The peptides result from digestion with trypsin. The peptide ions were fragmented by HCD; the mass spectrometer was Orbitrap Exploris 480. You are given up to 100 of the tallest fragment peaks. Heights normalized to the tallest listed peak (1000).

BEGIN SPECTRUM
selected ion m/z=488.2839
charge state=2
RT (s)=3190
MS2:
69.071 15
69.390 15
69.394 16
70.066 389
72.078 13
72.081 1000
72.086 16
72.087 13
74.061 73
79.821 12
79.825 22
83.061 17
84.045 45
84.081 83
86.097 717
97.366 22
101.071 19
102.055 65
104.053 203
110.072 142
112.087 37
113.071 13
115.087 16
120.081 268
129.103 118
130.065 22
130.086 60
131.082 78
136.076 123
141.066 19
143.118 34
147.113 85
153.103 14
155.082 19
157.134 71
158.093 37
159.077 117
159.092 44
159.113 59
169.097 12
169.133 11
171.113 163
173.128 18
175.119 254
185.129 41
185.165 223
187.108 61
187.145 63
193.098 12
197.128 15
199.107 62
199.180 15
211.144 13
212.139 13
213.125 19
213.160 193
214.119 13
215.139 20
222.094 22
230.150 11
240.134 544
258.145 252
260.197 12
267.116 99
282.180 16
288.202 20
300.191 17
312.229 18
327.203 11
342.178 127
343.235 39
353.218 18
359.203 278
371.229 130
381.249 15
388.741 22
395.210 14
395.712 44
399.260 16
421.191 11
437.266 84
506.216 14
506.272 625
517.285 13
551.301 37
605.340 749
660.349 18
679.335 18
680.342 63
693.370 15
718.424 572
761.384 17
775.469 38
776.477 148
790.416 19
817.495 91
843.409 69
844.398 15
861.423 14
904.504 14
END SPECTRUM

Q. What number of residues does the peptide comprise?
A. It has 9 residues.

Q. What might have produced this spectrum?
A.
- ASVLVFPSR 0.99

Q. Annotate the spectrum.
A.
| m/z | ion |
|---|---|
| 70.07 | immonium P |
| 72.08 | immonium V |
| 86.10 | immonium L/I |
| 112.09 | immonium R-NH3 |
| 120.08 | immonium F |
| 131.08 | a(2) |
| 141.07 | b(2)-H2O |
| 158.09 | y(1)-NH3 |
| 159.08 | b(2) |
| 159.11 | internal SV-CO |
| 169.10 | internal SV-H2O |
| 175.12 | y(1) |
| 185.17 | internal VL-CO |
| 187.11 | internal SV |
| 213.16 | internal VL |
| 230.15 | a(3) |
| 240.13 | b(3)-H2O |
| 258.15 | b(3) |
| 282.18 | internal SVL-H2O |
| 300.19 | internal SVL |
| 312.23 | internal VLV |
| 342.18 | y(3)-NH3 |
| 343.24 | a(4) |
| 353.22 | b(4)-H2O |
| 359.20 | y(3) |
| 371.23 | b(4) |
| 399.26 | internal SVLV |
| 506.27 | y(4) |
| 605.34 | y(5) |
| 718.42 | y(6) |
| 817.50 | y(7) |